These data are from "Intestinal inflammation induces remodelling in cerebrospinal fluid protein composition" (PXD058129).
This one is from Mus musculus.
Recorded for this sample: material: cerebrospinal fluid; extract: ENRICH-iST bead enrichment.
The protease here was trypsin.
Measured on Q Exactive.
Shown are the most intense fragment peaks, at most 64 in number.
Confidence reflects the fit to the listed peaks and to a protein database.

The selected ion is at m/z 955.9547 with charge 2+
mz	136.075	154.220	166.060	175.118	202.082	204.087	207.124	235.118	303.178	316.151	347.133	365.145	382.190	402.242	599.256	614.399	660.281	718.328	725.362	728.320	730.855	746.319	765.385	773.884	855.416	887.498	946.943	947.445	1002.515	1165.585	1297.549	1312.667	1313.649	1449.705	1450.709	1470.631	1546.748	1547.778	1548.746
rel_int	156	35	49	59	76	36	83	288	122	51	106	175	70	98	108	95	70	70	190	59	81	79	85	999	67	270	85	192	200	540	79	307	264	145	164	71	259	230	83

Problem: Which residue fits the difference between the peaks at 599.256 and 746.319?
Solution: For a gap of 147.063, the match is phenylalanine (F), with residue mass 147.068.

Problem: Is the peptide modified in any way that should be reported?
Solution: No modifications to list.

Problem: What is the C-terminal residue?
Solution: Arginine (R)

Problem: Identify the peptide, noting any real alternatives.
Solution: NSYPHFYDGSEIVVAGR (high, 99%)

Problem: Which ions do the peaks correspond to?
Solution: 136.08 -> Y immonium, 175.12 -> y1, 202.08 -> b2, 207.12 -> int(PH-CO), 235.12 -> int(PH), 303.18 -> y3, 347.13 -> b3-H2O, 365.15 -> b3, 402.24 -> y4, 599.26 -> b5, 614.40 -> y6, 660.28 -> int(PHFYD), 718.33 -> a6, 725.36 -> y13(2+), 728.32 -> b6-H2O, 746.32 -> b6, 765.39 -> y14-NH3(2+), 773.88 -> y14(2+), 855.42 -> y15(2+), 887.50 -> y9, 946.94 -> p-H2O(2+), 947.45 -> p-NH3(2+), 1002.52 -> y10, 1165.59 -> y11, 1312.67 -> y12, 1449.71 -> y13, 1450.71 -> y13 M+1, 1546.75 -> y14

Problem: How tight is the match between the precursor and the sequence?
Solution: Referenced to the computed m/z of 955.9552, the error is -0.5 ppm.